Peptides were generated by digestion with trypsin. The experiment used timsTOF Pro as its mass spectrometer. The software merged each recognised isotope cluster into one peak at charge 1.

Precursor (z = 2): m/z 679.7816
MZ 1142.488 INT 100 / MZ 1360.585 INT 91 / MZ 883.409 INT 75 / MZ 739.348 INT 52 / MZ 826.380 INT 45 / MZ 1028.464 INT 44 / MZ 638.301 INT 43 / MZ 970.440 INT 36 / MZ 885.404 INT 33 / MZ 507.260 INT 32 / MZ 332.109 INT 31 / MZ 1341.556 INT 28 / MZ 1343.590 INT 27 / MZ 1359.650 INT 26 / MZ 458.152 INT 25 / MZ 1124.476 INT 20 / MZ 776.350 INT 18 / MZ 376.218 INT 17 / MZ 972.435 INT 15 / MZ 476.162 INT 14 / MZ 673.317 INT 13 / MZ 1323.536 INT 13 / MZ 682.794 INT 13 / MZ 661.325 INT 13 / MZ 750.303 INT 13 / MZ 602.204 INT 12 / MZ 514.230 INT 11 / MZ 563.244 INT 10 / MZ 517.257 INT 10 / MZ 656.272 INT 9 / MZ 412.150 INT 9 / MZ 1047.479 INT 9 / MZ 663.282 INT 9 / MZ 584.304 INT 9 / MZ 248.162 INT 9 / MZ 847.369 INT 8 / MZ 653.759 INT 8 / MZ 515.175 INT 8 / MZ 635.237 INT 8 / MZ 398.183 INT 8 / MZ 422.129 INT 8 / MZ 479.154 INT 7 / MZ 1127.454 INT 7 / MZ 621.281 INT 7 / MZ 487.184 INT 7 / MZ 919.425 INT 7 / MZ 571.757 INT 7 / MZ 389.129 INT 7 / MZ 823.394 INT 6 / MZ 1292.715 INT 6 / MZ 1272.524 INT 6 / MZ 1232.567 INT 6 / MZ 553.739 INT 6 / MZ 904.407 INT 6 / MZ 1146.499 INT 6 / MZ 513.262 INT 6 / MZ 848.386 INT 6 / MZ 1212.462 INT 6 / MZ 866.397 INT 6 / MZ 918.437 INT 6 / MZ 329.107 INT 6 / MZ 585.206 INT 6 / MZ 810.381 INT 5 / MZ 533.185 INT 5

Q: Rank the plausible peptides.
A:
#1 SEN[+0.9840]GSGSTMMQTK, high

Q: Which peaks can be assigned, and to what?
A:
248.162 → y2
332.109 → b3
376.218 → y3
389.129 → b4
458.152 → b5-H2O
476.162 → b5
507.260 → y4
514.230 → y10^2
515.175 → b6-H2O
533.185 → b6
602.204 → b7-H2O
621.281 → y5-NH3
638.301 → y5
739.348 → y6
826.380 → y7
883.409 → y8
970.440 → y9
1124.476 → y11-H2O
1142.488 → y11
1212.462 → b12

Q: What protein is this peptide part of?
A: Smoothelin (SMTN, P53814), residues 695 to 707.